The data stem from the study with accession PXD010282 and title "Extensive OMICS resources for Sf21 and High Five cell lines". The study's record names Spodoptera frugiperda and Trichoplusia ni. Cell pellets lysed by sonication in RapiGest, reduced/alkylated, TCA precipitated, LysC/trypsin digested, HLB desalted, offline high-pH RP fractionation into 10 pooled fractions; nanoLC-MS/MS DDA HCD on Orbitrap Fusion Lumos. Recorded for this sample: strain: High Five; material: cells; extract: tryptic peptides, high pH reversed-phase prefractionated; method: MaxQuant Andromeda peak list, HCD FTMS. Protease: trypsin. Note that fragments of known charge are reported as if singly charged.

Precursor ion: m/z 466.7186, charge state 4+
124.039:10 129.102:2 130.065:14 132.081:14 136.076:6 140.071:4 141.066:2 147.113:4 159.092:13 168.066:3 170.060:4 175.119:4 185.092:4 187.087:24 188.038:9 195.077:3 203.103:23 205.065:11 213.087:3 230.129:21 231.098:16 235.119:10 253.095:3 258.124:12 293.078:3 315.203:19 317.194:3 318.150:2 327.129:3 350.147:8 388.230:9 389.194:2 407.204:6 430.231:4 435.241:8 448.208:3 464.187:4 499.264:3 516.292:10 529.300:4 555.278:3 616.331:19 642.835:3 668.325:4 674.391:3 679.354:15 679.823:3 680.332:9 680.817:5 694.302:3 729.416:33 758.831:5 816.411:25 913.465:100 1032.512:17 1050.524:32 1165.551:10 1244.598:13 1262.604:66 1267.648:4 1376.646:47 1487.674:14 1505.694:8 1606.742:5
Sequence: AWTENPDHPHYQAAAR (prob. 0.99)
Formula: C82H114N26O25 | Intensity explained: 65% | Stretches of unproven order: A1-W2
Peak labels: y8 = 913.47 | y11 = 1262.60 | y12 = 1376.65 | y9 = 1050.52 | y7 = 816.41 | internal TE-28 = 203.10 | a2 = 230.13 | internal TE = 231.10 | y6 = 679.35 | y13-18 = 1487.67 | W immonium = 159.09 | y11-18 = 1244.60 | b2 = 258.12 | y10 = 1165.55 | internal HP = 235.12 | y5 = 516.29 | y4 = 388.23 | y13 = 1505.69 | internal PDH = 350.15 | Y immonium = 136.08 | y14 = 1606.74 | internal PD-28 = 185.09 | internal NPDH = 464.19 | y1 = 175.12 | internal NPD = 327.13 | internal PD = 213.09 | y5-17 = 499.26 | y3 = 317.19 | y12-18^2 = 679.82 | internal DH = 253.10